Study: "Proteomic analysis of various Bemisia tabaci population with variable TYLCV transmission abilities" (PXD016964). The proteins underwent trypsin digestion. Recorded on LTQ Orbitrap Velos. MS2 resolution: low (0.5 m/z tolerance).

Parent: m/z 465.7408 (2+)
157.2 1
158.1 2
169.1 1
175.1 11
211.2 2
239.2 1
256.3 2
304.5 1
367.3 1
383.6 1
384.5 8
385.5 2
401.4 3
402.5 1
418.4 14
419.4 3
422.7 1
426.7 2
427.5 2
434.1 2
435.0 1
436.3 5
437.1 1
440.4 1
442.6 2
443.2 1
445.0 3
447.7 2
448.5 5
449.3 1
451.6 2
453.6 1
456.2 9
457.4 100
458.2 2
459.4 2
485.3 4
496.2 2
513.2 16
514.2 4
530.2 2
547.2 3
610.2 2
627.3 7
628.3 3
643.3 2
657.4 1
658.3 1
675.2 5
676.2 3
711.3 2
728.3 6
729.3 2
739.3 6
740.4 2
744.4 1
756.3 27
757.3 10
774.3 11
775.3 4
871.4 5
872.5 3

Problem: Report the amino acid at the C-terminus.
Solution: Arginine, i.e. R.

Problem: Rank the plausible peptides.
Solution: RVQENER, probability 99%

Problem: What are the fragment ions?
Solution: 158.1 [y1-NH3], 175.1 [y1], 256.3 [b2], 485.3 [a4], 513.2 [b4], 514.2 [b4 iso1], 547.2 [y4], 627.3 [b5], 628.3 [b5 iso1], 675.2 [y5], 676.2 [y5 iso1], 728.3 [a6], 739.3 [b6-NH3], 740.4 [b6-NH3 iso1], 756.3 [b6], 774.3 [y6], 775.3 [y6 iso1]

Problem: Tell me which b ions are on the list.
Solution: b2, b4, b5 and b6.

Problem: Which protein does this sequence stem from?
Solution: Large ribosomal subunit protein eL21 (BEMITA_LOCUS7873, A0A9P0AAD5), residues 108 to 114.

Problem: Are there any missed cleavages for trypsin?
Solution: Yes, 1: after R1.

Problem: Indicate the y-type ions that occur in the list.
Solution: y1, y4, y5 and y6.